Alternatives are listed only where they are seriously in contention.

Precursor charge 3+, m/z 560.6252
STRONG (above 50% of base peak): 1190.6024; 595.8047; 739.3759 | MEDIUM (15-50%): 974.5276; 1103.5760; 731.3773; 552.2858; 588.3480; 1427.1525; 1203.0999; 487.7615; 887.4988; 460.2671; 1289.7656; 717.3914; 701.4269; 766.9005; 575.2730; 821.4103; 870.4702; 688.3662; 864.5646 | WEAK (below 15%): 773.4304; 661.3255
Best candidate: FASALSESGEIKVEGR
Chance of being right: 0.99
Alternative assignments: n/a
PTMs: none | Formula: C72H118N20O26 | Monoisotopic mass: 1678.8526 Da | Precursor mass error: +0.7 ppm | Intensity explained: 62% | Precursor neutral mass: 1678.854 Da | Order taken from the database: S3-L5, G9-E10, K12-R16
Assigned peaks: y9++ at 487.76; y10++ at 552.29; y5 at 588.35; y11++ at 595.80; y6 at 701.43; y14++ at 731.38; y15++ at 766.90; y8-NH3 at 870.47; y8 at 887.50; y9 at 974.53; y10 at 1103.58; y11 at 1190.60

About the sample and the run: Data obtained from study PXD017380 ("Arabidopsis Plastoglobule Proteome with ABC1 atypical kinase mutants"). This one is from Arabidopsis thaliana. Sample conditions: strain: Col-0; time: 2.5 weeks growth; medium: soil, 16 hour photoperiod. The peptides come from proteins digested with trypsin. Instrument: Q Exactive.